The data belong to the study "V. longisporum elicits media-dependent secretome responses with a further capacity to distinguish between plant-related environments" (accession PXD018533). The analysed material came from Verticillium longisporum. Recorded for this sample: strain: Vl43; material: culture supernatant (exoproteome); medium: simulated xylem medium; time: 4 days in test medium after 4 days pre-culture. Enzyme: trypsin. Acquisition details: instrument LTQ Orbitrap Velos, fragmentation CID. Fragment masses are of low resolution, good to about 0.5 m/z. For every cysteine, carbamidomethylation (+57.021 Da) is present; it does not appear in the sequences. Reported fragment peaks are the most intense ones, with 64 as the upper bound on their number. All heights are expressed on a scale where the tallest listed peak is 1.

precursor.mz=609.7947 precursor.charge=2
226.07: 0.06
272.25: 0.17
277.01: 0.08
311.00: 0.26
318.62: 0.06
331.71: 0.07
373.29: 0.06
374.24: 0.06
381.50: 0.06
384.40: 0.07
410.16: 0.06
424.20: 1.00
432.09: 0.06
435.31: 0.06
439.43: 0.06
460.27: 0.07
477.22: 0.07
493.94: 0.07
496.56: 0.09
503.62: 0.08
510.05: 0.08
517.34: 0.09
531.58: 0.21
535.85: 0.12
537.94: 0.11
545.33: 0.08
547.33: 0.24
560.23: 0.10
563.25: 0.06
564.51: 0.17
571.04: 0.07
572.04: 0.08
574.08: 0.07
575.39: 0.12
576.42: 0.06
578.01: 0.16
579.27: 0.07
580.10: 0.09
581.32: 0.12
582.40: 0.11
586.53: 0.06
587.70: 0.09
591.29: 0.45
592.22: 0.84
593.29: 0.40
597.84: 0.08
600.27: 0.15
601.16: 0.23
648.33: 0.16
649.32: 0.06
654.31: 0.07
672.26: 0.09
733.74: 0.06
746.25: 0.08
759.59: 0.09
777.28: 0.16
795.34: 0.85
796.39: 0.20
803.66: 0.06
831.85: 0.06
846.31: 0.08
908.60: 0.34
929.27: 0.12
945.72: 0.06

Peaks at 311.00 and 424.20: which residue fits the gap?
The residue mass of leucine or isoleucine (L/I) is 113.08, which matches the gap of 113.20.

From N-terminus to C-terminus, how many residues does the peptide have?
Number of residues: 10.

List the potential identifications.
M(ox)YLFTSSTPR
Probability: 0.99

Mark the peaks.
272.25 y2, 373.29 y3, 460.27 y4, 547.33 y5, 648.33 y6, 795.34 y7, 908.60 y8, 311.00 b2, 424.20 b3, 672.26 b5, 846.31 b7, 654.31 b5-H2O, 929.27 b8-H2O, 649.32 y6 13C, 796.39 y7 13C

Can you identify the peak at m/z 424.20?
mz=424.20; ion=b3; description=the first 3 residues (MYL), charge 1+